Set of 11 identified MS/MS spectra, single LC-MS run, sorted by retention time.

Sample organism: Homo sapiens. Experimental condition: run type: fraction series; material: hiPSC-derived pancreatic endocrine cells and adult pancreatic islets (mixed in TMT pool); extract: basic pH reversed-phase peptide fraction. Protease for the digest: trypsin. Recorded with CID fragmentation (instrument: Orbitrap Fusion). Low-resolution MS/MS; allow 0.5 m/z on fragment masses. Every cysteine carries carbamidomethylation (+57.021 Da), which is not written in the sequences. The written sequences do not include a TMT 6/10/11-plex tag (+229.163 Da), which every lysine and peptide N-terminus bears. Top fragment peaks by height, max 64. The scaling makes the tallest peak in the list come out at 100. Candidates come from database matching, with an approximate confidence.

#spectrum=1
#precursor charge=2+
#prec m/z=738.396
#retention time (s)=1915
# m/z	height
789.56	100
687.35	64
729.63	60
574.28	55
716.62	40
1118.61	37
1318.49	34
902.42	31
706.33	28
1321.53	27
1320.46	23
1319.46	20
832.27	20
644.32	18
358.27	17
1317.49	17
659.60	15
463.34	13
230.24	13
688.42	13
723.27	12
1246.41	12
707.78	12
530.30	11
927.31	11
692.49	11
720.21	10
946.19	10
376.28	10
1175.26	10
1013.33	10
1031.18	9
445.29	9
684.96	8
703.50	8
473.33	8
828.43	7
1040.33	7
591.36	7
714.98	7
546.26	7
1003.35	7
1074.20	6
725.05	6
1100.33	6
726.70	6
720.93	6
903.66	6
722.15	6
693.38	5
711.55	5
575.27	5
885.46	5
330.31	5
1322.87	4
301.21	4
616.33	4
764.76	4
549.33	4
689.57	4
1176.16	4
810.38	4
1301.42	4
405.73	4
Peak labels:
m/z 301.21: b1
m/z 530.30: b3
m/z 549.33: y4
m/z 616.33: a4
m/z 644.32: b4
m/z 723.27: b5-H2O
m/z 729.63: prec-H2O²⁺
m/z 810.38: b6-H2O
m/z 828.43: b6
m/z 832.27: y7
m/z 927.31: b7
m/z 946.19: y8
m/z 1040.33: b8
m/z 1175.26: y10
m/z 1176.16: y10 M+1
m/z 1301.42: b10
Hits: {"ATQNPSVLTCR": "99%"}
PTMs: only the fixed ones
Explained intensity: 20%
Bonds covered: 7 of 10
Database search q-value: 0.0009
Taxon: Homo sapiens
Observed mass: 1474.777 Da

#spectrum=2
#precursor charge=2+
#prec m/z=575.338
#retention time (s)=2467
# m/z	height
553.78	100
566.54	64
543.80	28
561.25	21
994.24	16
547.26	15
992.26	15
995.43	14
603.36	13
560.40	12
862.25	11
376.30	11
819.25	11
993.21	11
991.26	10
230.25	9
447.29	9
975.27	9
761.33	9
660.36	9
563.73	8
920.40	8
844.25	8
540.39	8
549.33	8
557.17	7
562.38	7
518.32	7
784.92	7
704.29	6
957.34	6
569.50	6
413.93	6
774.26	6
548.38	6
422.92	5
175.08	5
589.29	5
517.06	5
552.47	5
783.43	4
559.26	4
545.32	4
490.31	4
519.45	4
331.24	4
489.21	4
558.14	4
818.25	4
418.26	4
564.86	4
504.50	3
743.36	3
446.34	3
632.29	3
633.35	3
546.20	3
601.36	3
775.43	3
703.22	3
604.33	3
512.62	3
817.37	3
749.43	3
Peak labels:
m/z 175.08: y1
m/z 331.24: b1
m/z 418.26: b2
m/z 490.31: y4
m/z 547.26: b3
m/z 548.38: b3 M+1
m/z 566.54: prec-H2O²⁺
m/z 603.36: y5
m/z 604.33: y5 M+1
m/z 632.29: a4
m/z 660.36: b4
m/z 743.36: b5-H2O
m/z 761.33: b5
m/z 819.25: y7
m/z 844.25: b6-H2O
m/z 862.25: b6
m/z 957.34: b7-H2O
m/z 975.27: b7
Hits: {"TSELTTLR": "99%"}
PTMs: only the fixed ones
Explained intensity: 31%
Bonds covered: 7 of 7
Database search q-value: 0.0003
Taxon: Homo sapiens
Observed mass: 1148.661 Da

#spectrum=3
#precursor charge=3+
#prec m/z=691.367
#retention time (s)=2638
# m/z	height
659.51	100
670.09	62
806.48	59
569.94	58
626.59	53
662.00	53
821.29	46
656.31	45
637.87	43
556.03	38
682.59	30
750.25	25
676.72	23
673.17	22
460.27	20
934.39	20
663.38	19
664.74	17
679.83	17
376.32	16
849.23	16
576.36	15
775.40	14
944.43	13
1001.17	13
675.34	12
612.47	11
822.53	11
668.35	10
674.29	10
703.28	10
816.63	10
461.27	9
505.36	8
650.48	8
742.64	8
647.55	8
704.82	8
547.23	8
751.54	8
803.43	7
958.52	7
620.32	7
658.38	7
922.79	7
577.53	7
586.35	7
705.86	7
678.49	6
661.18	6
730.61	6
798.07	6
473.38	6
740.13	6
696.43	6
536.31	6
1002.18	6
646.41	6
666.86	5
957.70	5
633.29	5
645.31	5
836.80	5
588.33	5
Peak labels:
m/z 376.32: y1
m/z 505.36: y2
m/z 536.31: y8²⁺
m/z 569.94: b8²⁺
m/z 576.36: y3
m/z 577.53: y3 M+1
m/z 626.59: b9²⁺
m/z 645.31: y4-H2O
m/z 662.00: b10²⁺
m/z 663.38: y4
m/z 703.28: b4
m/z 750.25: y5
m/z 775.40: b13-H2O²⁺
m/z 803.43: y6-H2O
m/z 821.29: y6
m/z 849.23: b14²⁺
m/z 934.39: y7
m/z 944.43: b6
Hits: {"CSPEIQGHLASSAEK": "99%"}
PTMs: only the fixed ones
Explained intensity: 35%
Bonds covered: 10 of 14
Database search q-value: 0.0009
Taxon: Homo sapiens
Observed mass: 2071.079 Da

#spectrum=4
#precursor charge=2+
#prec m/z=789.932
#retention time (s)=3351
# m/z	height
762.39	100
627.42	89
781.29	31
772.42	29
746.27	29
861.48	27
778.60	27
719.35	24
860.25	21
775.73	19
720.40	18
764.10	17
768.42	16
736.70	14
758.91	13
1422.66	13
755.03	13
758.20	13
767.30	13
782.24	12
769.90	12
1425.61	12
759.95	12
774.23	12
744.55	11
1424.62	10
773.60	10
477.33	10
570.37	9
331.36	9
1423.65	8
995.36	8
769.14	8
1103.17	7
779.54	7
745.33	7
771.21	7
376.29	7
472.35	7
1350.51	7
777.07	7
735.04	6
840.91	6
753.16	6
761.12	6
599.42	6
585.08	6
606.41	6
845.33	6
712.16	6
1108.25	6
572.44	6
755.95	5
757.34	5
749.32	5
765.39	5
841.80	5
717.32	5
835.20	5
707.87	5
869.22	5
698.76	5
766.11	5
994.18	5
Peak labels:
m/z 376.29: y1
m/z 472.35: b2
m/z 477.33: y2
m/z 606.41: y3
m/z 717.32: a4
m/z 719.35: y4
m/z 781.29: prec-H2O²⁺
m/z 860.25: b5
Hits: {"NQLCDLETK": "90%"}
PTMs: only the fixed ones
Explained intensity: 13%
Bonds covered: 5 of 8
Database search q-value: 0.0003
Taxon: Homo sapiens
Observed mass: 1577.849 Da

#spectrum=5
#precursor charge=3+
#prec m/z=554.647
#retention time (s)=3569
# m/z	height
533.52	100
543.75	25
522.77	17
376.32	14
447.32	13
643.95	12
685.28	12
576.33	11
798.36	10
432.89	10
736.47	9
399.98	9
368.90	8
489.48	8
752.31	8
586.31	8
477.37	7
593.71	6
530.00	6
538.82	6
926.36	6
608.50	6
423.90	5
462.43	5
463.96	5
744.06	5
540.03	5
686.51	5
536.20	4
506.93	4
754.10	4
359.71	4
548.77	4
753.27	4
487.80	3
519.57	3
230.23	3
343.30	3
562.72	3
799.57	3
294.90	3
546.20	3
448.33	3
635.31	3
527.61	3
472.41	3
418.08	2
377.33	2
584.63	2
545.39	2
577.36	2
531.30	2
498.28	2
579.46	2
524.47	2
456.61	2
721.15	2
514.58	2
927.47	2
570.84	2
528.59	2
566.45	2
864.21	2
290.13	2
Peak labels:
m/z 368.90: y4²⁺
m/z 376.32: y1
m/z 377.33: y1 M+1
m/z 399.98: b5²⁺
m/z 432.89: y5²⁺
m/z 447.32: y2
m/z 448.33: y2 M+1
m/z 489.48: y6²⁺
m/z 538.82: y7²⁺
m/z 543.75: b7²⁺
m/z 576.33: y3
m/z 577.36: y3 M+1
m/z 586.31: b3
m/z 685.28: b4
m/z 736.47: y4
m/z 798.36: b5
Hits: {"ENIVIQCEAK": "99%"}
PTMs: only the fixed ones
Explained intensity: 35%
Bonds covered: 7 of 9
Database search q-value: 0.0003
Taxon: Homo sapiens
Observed mass: 1660.919 Da

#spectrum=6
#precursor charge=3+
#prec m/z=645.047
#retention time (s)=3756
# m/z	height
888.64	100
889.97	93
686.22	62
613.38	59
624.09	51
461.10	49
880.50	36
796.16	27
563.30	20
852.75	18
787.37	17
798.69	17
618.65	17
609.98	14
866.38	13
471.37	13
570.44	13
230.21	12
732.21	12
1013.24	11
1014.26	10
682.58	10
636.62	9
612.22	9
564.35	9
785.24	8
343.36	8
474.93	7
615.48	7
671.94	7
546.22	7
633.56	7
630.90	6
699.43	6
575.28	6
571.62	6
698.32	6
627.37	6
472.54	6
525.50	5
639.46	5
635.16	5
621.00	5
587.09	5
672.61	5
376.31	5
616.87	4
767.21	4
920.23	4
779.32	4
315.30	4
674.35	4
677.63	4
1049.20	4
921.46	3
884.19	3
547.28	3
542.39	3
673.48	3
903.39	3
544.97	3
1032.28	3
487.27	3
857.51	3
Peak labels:
m/z 315.30: a1
m/z 343.36: b1
m/z 461.10: y5²⁺
m/z 471.37: b2
m/z 542.39: a3
m/z 563.30: y4
m/z 564.35: y4 M+1
m/z 570.44: b3
m/z 571.62: b3 M+1
m/z 618.65: y8²⁺
m/z 682.58: y9²⁺
m/z 686.22: b8²⁺
m/z 698.32: b4
m/z 732.21: y10²⁺
m/z 796.16: y11²⁺
m/z 798.69: b10²⁺
m/z 880.50: b11²⁺
Hits: {"LQVQSVEKPQYR": "99%"}
PTMs: only the fixed ones
Explained intensity: 35%
Bonds covered: 8 of 11
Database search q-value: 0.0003
Taxon: Homo sapiens
Observed mass: 1932.119 Da

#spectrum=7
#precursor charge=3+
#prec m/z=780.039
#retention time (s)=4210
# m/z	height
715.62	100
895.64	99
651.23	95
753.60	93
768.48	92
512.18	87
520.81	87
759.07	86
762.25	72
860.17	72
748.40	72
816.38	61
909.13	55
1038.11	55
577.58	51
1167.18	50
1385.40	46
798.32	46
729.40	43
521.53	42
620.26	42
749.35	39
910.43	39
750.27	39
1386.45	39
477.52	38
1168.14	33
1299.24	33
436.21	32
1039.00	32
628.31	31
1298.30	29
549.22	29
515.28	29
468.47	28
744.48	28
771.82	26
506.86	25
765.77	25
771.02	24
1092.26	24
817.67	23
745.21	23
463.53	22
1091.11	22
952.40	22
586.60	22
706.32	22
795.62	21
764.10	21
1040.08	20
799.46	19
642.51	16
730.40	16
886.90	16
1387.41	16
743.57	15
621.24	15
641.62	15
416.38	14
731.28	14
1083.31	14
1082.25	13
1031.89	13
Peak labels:
m/z 436.21: y3
m/z 515.28: b3
m/z 520.81: b8²⁺
m/z 549.22: y4
m/z 586.60: b9²⁺
m/z 620.26: y5
m/z 621.24: y5 M+1
m/z 628.31: b4
m/z 651.23: b10²⁺
m/z 706.32: b11-H2O²⁺
m/z 715.62: b11²⁺
m/z 729.40: b5
m/z 730.40: b5 M+1
m/z 762.25: y12²⁺
m/z 795.62: b12²⁺
m/z 816.38: b6
m/z 860.17: b13²⁺
m/z 895.64: b14²⁺
m/z 909.13: y7
m/z 952.40: b15²⁺
m/z 1031.89: b16²⁺
m/z 1038.11: y8
m/z 1039.00: y8 M+1
m/z 1082.25: b17²⁺
m/z 1167.18: y9
m/z 1168.14: y9 M+1
m/z 1298.30: y10
m/z 1385.40: y11
m/z 1386.45: y11 M+1
Hits: {"SVVLTSHSMEECEALCTR": "99%"}
PTMs: only the fixed ones
Explained intensity: 51%
Bonds covered: 15 of 17
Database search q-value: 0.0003
Observed mass: 2337.095 Da

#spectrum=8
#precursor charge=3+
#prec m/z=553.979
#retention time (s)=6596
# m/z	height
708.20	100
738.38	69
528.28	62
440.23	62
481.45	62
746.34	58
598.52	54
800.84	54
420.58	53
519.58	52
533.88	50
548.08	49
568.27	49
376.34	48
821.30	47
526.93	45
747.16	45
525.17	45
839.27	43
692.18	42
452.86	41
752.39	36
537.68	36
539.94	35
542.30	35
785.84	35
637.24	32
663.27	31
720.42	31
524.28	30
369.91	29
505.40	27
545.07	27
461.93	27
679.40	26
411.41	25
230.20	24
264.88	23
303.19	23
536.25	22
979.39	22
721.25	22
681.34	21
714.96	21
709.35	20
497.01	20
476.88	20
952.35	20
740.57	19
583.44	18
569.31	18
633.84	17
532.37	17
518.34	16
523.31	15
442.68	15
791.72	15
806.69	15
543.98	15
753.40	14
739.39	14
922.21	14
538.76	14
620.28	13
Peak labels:
m/z 303.19: y3
m/z 369.91: y7²⁺
m/z 420.58: y8²⁺
m/z 440.23: y4
m/z 452.86: b6-H2O²⁺
m/z 461.93: b6²⁺
m/z 476.88: y9²⁺
m/z 524.28: b2
m/z 548.08: prec-H2O³⁺
m/z 568.27: y5
m/z 569.31: y5 M+1
m/z 637.24: b3
m/z 679.40: b10²⁺
m/z 681.34: y6
m/z 708.20: b4
m/z 709.35: b4 M+1
m/z 714.96: b11²⁺
m/z 738.38: y7
m/z 739.39: y7 M+1
m/z 821.30: b5
m/z 839.27: y8
m/z 952.35: y9
m/z 979.39: b7
Hits: {"MYIALTGLQHAGR": "99%"}
PTMs: only the fixed ones
Explained intensity: 40%
Bonds covered: 10 of 12
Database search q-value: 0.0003
Taxon: Homo sapiens
Observed mass: 1658.915 Da

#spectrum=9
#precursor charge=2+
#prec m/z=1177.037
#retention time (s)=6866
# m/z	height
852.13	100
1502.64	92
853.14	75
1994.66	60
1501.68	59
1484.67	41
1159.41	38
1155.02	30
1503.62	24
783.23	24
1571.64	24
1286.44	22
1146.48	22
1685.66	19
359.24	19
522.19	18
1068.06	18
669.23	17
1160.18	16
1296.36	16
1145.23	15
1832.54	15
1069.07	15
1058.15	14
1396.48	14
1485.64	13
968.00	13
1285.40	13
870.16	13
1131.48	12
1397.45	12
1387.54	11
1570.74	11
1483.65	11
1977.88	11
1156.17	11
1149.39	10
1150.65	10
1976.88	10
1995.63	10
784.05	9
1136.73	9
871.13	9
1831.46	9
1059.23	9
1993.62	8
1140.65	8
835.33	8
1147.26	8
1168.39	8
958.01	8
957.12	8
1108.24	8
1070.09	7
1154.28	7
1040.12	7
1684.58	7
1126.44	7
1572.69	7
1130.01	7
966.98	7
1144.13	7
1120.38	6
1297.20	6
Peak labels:
m/z 359.24: y3 or b1
m/z 522.19: b2
m/z 669.23: b3
m/z 783.23: b4
m/z 784.05: b4 M+1
m/z 835.33: y7-NH3
m/z 852.13: y7
m/z 870.16: b5
m/z 957.12: b6
m/z 966.98: y8
m/z 1040.12: b7-H2O
m/z 1058.15: b7
m/z 1059.23: b7 M+1
m/z 1068.06: y9
m/z 1069.07: y9 M+1
m/z 1154.28: b8-H2O
m/z 1285.40: b9
m/z 1396.48: y12
m/z 1397.45: y12 M+1
m/z 1483.65: y13 or b11-H2O
m/z 1484.67: b11-NH3
m/z 1485.64: b11-NH3 M+1
m/z 1501.68: b11
m/z 1570.74: y14 or b12-H2O
m/z 1571.64: b12-NH3
m/z 1572.69: b12-NH3 M+1
m/z 1684.58: y15
m/z 1831.46: y16
m/z 1976.88: b15-H2O or y17-H2O
m/z 1994.66: y17 or b15
Hits: {"EYFNSSTNLTDSCMDLAR": "99%"}
PTMs: only the fixed ones
Explained intensity: 50%
Bonds covered: 9 of 17
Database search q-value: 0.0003
Taxon: Homo sapiens
Observed mass: 2352.059 Da

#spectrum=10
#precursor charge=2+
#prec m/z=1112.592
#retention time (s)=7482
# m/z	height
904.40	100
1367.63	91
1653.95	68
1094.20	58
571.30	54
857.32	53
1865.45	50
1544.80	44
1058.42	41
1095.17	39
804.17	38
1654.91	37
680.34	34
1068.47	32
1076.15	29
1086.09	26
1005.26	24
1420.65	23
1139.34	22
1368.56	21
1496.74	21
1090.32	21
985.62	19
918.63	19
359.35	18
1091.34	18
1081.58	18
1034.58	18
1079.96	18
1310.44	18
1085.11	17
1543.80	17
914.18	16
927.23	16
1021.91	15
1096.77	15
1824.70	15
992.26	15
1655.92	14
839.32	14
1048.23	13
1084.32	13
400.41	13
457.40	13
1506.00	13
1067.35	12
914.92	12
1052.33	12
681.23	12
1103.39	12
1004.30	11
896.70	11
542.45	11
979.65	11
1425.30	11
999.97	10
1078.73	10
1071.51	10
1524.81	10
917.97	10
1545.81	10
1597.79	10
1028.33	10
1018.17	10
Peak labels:
m/z 359.35: y3
m/z 400.41: b2
m/z 457.40: b3
m/z 542.45: a4
m/z 571.30: y5
m/z 839.32: b7-H2O
m/z 857.32: b7
m/z 927.23: y9
m/z 1028.33: y10
m/z 1068.47: y11-NH3
m/z 1103.39: prec-H2O²⁺
m/z 1310.44: y13
m/z 1367.63: y14
m/z 1368.56: y14 M+1
m/z 1496.74: y15
m/z 1524.81: b15
m/z 1597.79: y16
m/z 1653.95: b16
m/z 1824.70: y19
Hits: {"GLGLGTEGPQGTGGLEPDLAR": "99%"}
PTMs: only the fixed ones
Explained intensity: 33%
Bonds covered: 11 of 20
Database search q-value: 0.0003
Taxon: Homo sapiens
Observed mass: 2223.169 Da

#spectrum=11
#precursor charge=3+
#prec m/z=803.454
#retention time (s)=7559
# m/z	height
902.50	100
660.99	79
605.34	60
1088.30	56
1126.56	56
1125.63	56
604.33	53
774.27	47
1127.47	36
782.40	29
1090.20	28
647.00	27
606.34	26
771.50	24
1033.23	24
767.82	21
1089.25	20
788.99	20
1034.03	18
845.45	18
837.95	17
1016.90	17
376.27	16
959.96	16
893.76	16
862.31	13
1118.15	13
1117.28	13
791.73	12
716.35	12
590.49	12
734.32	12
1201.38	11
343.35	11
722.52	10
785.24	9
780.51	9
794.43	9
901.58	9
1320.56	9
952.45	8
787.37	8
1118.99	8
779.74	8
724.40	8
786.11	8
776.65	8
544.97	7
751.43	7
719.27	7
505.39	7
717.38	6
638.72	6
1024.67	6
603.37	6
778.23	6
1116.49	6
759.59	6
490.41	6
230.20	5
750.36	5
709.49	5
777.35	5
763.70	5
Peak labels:
m/z 343.35: b1
m/z 376.27: y1
m/z 490.41: b2
m/z 505.39: y2
m/z 544.97: y7²⁺
m/z 604.33: b6²⁺
m/z 605.34: b3
m/z 660.99: b7²⁺
m/z 709.49: b8²⁺
m/z 716.35: y4-H2O
m/z 719.27: b4
m/z 734.32: y4
m/z 774.27: b9²⁺
m/z 837.95: b10²⁺
m/z 845.45: y10²⁺ or y5-NH3
m/z 862.31: y5
m/z 952.45: b12²⁺
m/z 959.96: y12²⁺
m/z 1016.90: b13²⁺
m/z 1024.67: y13-H2O²⁺
m/z 1088.30: y7
m/z 1089.25: y7 M+1
Hits: {"IFDNMKLPEQQTEK": "99%"}
PTMs: only the fixed ones
Explained intensity: 41%
Bonds covered: 11 of 13
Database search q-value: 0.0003
Taxon: Homo sapiens
Observed mass: 2407.340 Da